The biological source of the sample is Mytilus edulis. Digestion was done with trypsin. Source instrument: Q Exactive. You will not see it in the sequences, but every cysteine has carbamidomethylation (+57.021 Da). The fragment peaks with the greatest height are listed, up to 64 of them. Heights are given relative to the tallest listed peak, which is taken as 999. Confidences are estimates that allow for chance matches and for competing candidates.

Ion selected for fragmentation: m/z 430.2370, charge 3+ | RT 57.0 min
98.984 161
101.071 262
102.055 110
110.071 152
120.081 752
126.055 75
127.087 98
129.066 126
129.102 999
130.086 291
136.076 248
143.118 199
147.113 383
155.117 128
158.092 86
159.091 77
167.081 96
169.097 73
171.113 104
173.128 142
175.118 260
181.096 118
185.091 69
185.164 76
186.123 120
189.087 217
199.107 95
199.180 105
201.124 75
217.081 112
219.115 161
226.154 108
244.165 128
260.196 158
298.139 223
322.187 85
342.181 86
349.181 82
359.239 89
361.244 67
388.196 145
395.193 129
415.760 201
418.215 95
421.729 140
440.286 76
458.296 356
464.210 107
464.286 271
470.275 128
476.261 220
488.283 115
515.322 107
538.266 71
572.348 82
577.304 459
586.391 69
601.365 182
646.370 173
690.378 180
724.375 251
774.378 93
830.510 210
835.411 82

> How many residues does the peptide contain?
The peptide is 11 residues long.

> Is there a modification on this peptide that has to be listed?
Yes. Modification(s): oxidation on M1.

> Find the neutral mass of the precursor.
Mass (neutral) 1287.689 Da, computed as (m/z − 1.00728) × 3.

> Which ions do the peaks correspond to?
147.11 -> y1 +K | 260.20 -> y2 +I | 361.24 -> y3 +T | 458.30 -> y4 +P | 586.39 -> y5 +K | 830.51 -> y7 +PF | 415.76 -> y7²⁺ | 464.29 -> y8²⁺ +P | 129.10 -> y1-H2O | 130.09 -> y1-NH3 | 440.29 -> y4-H2O | 298.14 -> b3-CH4SO | 395.19 -> b4-CH4SO | 219.12 -> a2 | 342.18 -> int(PPF) | 470.28 -> int(PPFK) | 120.08 -> immonium F

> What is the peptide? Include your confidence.
M[Oxidation]VDPPFKPTIK
Match confidence: 99%

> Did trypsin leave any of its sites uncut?
No site was missed.

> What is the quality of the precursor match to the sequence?
Expected m/z 430.2372; deviation -0.4 ppm.

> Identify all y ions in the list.
y1, y2, y3, y4, y5, y7 and y8.